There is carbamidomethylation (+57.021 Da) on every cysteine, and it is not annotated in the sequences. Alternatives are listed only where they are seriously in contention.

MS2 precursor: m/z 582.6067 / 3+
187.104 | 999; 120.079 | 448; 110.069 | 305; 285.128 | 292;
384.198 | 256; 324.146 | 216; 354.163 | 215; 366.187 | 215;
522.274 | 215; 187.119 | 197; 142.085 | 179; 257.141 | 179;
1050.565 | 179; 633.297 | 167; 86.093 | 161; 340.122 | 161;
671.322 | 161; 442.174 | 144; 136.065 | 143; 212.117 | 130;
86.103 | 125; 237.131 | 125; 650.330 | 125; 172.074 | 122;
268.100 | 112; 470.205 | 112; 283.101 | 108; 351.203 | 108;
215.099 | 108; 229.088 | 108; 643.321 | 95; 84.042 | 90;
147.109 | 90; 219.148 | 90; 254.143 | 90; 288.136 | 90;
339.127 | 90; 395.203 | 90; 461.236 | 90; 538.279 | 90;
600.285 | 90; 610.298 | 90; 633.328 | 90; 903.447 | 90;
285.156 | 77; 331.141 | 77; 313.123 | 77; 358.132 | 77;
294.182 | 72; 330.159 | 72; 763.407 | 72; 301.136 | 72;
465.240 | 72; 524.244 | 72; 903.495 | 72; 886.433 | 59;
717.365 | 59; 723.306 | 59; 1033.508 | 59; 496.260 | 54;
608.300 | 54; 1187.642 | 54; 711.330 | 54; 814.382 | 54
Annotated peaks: {"110.07": "imm H", "120.08": "imm F", "187.10": "a2", "215.10": "b2", "294.18": "y2", "351.20": "y3", "461.24": "b4", "465.24": "y4", "522.27": "y5", "633.30": "y6-NH3", "650.33": "y6", "717.37": "y13-H3PO4(2+)", "763.41": "y7", "814.38": "b7-H3PO4"}
Suggested sequence: DVFVHFS(ph)AIQGNGFK
Posterior probability: 0.99
Elemental formula: C78H113N20O24P | Calculated monoisotopic mass: 1744.7974 Da | Bond coverage: 8 of 14 | Stretches of unproven order: D1-V2, F3-V4, H5-A8, F14-K15

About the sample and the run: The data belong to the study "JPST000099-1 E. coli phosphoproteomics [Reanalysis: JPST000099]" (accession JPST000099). This sample is of Escherichia coli origin. Sample conditions: extract: phosphopeptide enrichment. The digestion used trypsin. Mass spectrometer: TripleTOF 5600.